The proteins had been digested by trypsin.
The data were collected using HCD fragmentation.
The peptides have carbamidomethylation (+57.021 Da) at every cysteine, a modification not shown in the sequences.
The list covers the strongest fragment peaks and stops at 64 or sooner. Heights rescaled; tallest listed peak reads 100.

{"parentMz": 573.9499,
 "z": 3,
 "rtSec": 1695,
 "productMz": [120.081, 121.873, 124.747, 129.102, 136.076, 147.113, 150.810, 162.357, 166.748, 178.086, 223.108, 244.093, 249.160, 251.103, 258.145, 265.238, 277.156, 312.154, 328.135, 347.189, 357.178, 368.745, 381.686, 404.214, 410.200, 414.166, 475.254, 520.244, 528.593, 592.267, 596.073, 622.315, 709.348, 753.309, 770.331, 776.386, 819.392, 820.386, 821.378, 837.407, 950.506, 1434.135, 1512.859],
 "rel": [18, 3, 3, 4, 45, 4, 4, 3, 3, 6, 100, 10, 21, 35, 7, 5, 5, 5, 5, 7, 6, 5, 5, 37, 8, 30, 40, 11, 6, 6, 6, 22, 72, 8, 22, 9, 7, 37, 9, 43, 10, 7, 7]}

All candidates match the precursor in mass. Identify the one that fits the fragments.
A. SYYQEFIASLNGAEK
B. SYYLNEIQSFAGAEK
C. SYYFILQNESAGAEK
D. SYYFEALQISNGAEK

Chosen: B (SYYLNEIQSFAGAEK). Matches (b and y ions) = 5 for A, 11 for B, 6 for C and 5 for D.

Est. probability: 99%
Peak annotations: 223.108 a2; 709.348 y7; 136.076 imm Y; 837.407 y8; 475.254 y5; 404.214 y4; 820.386 y8-17; 251.103 b2; 414.166 b3; 770.331 b6; 622.315 y6; 249.160 YL-28 internal; 120.081 imm F; 520.244 YLNE internal; 950.506 y9; 244.093 NE internal; 753.309 b6-17; 410.200 y8-18^2; 347.189 y3; 258.145 y2-18; 819.392 y8-18; 357.178 LNE internal; 277.156 YL internal; 147.113 y1; 129.102 y1-18